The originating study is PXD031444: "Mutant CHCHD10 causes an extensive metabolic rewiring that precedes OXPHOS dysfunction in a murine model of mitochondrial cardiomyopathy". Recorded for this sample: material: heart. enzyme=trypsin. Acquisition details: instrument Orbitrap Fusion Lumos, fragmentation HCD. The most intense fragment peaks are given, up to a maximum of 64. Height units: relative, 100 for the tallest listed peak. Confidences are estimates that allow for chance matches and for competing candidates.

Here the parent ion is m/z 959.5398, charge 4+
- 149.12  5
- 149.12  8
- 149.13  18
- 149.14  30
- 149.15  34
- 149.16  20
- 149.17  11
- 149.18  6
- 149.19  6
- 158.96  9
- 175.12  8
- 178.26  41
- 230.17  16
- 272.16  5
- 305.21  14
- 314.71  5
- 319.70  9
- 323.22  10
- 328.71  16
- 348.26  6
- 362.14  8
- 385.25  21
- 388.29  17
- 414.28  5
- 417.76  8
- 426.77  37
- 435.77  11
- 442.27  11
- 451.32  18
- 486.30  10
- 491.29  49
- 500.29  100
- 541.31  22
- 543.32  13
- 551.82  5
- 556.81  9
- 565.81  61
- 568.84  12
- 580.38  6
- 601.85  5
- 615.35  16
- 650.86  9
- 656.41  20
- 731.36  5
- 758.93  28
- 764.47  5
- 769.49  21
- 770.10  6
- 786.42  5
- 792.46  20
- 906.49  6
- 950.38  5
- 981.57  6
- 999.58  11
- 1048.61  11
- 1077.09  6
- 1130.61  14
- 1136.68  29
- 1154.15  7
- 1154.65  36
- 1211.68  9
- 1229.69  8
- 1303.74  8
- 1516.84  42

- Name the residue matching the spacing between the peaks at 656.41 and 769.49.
  The residue matching the gap of 113.08 is leucine or isoleucine (L/I), residue mass 113.08.

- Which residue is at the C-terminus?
  That is arginine (R).

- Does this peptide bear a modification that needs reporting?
  Yes; a TMTpro tag on the N-terminus, a TMTpro tag on K15 and a TMTpro tag on K21.

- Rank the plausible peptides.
  (tmtpro)-HTLITEMVALNPDFK(tmtpro)PPADYK(tmtpro)PPATR (99%)

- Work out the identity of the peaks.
  175.12 y1 +R, 541.31 y5, 1136.68 y7 +YK(tmtpro), 568.84 y7^2+, 1516.84 y11, 758.93 y11^2+, 1048.61 y13^2+ +FK(tmtpro), 1154.65 y15^2+ +PD, 770.10 y15^3+, 1211.68 y16^2+ +N, 1303.74 y18^2+ +AL, 442.27 b1 +(tmtpro)-H, 543.32 b2 +T, 272.16 b2^2+, 656.41 b3 +L, 328.71 b3^2+, 769.49 b4 +I, 385.25 b4^2+, 435.77 b5^2+ +T, 999.58 b6 +E, 500.29 b6^2+, 1130.61 b7 +M, 565.81 b7^2+, 1229.69 b8 +V, 615.35 b8^2+, 650.86 b9^2+ +A, 319.70 b3-18^2+, 426.77 b5-18^2+, 981.57 b6-18, 491.29 b6-18^2+, 556.81 b7-18^2+, 414.28 a1, 362.14 int TEM, 580.38 int FK(tmtpro), 792.46 int PDFK(tmtpro), 305.21 cleaved tag

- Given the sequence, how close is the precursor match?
  m/z (calc) = 959.5404; error = -0.6 ppm.

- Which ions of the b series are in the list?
  b1, b2, b3, b4, b5, b6, b7, b8 and b9.